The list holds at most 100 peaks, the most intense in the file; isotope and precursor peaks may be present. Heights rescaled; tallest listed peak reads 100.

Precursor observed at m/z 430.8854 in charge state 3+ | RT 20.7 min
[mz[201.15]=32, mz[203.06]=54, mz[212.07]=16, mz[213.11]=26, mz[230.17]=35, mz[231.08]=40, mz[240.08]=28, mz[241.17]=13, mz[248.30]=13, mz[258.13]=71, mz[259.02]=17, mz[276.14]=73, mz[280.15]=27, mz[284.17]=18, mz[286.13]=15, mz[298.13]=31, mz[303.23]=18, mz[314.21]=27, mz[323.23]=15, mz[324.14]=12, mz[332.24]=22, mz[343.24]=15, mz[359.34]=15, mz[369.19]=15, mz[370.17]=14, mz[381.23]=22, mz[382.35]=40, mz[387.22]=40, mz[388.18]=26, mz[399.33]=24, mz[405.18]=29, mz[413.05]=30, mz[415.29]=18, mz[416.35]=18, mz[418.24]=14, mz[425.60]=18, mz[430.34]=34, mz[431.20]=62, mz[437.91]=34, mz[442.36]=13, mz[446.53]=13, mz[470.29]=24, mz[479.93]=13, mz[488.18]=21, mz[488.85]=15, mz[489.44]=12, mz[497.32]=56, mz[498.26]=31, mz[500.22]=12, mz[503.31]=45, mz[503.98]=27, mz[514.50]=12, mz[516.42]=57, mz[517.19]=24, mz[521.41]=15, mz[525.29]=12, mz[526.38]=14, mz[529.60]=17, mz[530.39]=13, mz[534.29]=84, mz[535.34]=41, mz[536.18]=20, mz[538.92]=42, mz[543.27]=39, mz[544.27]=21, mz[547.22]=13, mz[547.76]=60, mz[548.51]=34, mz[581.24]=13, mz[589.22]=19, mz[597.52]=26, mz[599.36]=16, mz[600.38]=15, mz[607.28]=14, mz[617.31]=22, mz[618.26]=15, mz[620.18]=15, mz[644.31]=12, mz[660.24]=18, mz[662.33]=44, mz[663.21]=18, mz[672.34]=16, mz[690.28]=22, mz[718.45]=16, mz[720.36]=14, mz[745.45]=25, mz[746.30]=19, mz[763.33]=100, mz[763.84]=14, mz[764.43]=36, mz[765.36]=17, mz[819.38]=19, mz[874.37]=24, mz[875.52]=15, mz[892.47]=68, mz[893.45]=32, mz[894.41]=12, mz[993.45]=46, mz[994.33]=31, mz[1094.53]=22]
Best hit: PVTTETKEEEK
Probability correct: 0.99
Alternatives: none found
Modified residues: none | Molecular formula: C54H91N13O23 | Theoretical neutral mass: 1289.6351 Da | Precursor mass error: -0.5 ppm | Explained intensity: 32% | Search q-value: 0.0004 | Neutral mass: 1289.634 Da | Specificity: one end was not made by the enzyme | Order not shown by the fragments: E10-K11
Peak assignments:
203.06	y3^2+
276.14	y2
280.15	b3-18
298.13	b3
381.23	b4-18
382.35	y6^2+
405.18	y3
497.32	y8^2+
534.29	y4
547.76	y9^2+
597.52	y10^2+
662.33	y5
663.21	y5 isotope
763.33	y6
892.47	y7
893.45	y7 isotope
993.45	y8
994.33	y8 isotope
1094.53	y9

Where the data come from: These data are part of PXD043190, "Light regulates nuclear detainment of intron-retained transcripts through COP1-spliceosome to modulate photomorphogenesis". Source species: Arabidopsis thaliana. Conditions of this sample: genotype: DCS6 overexpression (YFP tag); treatment: immunoprecipitation bait DCS6 (YFP tag). The protease here was trypsin. Instrument: Orbitrap Fusion; fragmentation: HCD. Fragment m/z values are accurate only to about 0.5.